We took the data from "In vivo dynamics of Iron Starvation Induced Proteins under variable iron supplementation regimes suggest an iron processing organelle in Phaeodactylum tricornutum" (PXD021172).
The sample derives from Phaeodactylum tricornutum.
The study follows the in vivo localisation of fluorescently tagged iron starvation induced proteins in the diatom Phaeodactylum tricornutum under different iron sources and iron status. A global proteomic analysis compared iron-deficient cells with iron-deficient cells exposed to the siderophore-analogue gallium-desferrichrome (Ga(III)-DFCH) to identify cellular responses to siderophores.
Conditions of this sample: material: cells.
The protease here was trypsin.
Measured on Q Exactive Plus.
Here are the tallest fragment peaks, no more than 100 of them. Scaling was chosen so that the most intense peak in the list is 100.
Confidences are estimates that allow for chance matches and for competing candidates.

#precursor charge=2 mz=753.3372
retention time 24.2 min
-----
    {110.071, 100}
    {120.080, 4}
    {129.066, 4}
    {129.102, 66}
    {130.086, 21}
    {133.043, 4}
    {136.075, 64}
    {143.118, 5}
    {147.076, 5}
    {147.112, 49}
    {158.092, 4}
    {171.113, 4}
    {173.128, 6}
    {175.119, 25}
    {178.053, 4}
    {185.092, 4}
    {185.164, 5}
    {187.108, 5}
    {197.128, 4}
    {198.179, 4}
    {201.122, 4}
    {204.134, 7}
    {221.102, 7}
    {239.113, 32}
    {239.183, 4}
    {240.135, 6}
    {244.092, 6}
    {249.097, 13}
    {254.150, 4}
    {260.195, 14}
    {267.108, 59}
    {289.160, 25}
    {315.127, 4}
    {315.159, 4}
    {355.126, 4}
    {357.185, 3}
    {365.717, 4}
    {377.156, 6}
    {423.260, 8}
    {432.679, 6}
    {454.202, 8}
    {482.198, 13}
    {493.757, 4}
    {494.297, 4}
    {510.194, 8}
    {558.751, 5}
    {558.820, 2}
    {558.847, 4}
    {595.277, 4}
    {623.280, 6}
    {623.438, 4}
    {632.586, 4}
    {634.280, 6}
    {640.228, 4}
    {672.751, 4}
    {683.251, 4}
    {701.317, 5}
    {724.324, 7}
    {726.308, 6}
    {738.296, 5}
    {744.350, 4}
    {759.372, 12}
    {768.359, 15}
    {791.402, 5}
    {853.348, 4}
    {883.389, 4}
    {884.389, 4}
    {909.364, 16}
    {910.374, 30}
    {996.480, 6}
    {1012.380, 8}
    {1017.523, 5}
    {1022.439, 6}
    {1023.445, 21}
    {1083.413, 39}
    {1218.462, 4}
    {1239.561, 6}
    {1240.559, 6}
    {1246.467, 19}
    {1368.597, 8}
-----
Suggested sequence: HEQDLDC(cam)GGAYIK
Confidence in the match: 99%
Molecular formula: C63H96N18O23S | Precursor error: -1.2 ppm | Matched intensity: 64% | Bond coverage: 9 of 12 | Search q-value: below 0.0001 | Organism: Phaeodactylum tricornutum
Marked peaks: 147.112 (y1); 260.195 (y2); 423.260 (y3); 494.297 (y4); 768.359 (y7); 883.389 (y8); 996.480 (y9); 1239.561 (y11); 1368.597 (y12); 267.108 (b2); 510.194 (b4); 623.280 (b5); 738.296 (b6); 1012.380 (b9); 1083.413 (b10); 1246.467 (b11); 129.102 (y1-H2O); 130.086 (y1-NH3); 249.097 (b2-H2O); 377.156 (b3-H2O); 239.113 (a2); 482.198 (a4); 595.277 (a5); 129.066 (int GA); 244.092 (int QD); 110.071 (Imm-H); 133.043 (Imm-C(cam)); 136.075 (Imm-Y); 884.389 (y8+i); 1240.559 (y11+i)